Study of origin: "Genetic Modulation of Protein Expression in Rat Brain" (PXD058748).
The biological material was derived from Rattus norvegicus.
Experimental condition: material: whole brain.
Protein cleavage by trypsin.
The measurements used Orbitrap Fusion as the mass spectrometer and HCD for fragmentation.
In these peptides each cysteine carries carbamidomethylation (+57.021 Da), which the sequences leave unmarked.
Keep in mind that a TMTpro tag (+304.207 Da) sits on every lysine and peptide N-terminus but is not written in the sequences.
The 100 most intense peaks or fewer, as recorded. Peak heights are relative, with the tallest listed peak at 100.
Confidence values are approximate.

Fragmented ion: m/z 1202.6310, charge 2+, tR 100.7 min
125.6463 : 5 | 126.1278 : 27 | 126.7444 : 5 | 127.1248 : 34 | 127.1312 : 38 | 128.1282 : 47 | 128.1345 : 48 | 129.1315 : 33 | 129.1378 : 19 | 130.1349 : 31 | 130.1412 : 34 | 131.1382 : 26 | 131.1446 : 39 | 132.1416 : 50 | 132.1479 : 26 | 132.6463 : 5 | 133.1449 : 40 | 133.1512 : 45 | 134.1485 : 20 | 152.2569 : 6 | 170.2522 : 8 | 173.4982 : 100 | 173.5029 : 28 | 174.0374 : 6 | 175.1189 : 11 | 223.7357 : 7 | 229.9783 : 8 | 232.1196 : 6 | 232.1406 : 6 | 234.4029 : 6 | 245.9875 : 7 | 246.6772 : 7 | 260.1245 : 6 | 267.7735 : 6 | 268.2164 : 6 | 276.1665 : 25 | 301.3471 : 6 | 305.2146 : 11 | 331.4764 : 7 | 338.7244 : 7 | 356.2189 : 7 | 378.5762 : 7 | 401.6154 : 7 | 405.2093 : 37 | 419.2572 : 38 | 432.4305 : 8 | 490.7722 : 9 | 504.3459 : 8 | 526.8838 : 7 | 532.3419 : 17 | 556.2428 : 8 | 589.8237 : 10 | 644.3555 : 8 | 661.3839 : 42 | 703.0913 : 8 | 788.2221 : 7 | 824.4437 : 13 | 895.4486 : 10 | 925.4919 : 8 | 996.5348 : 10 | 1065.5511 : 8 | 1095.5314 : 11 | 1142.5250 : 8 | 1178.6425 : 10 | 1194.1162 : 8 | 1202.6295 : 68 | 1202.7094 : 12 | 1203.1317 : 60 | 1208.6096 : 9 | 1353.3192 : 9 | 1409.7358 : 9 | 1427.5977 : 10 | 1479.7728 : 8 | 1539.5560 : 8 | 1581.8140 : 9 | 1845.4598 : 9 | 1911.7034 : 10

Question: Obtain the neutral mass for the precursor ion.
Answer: By the relation M = (m/z − 1.00728) × 2, M is 2403.247 Da.

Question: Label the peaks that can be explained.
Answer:
126.1278  reporter ion
127.1248  reporter ion
127.1312  reporter ion
128.1282  reporter ion
128.1345  reporter ion
129.1315  reporter ion
129.1378  reporter ion
130.1349  reporter ion
130.1412  reporter ion
131.1382  reporter ion
131.1446  reporter ion
132.1416  reporter ion
132.1479  reporter ion
133.1449  reporter ion
133.1512  reporter ion
134.1485  reporter ion
175.1189  y1+
260.1245  internal-TAS
276.1665  y2+
305.2146  whole tag
356.2189  internal-LLE
405.2093  y3+
419.2572  b1+
504.3459  a2+
532.3419  b2+
644.3555  b3-NH3+
661.3839  b3+
824.4437  b4+
895.4486  y7+
925.4919  b5+
996.5348  b6+
1065.5511  b7-H2O+
1095.5314  y9+
1178.6425  b8-H2O+
1194.1162  p-NH3++
1202.6295  p++
1203.1317  p++ iso1
1208.6096  y10+
1479.7728  y13+

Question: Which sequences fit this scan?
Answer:
1. NLEYTASLLEAVYIDETR | 99%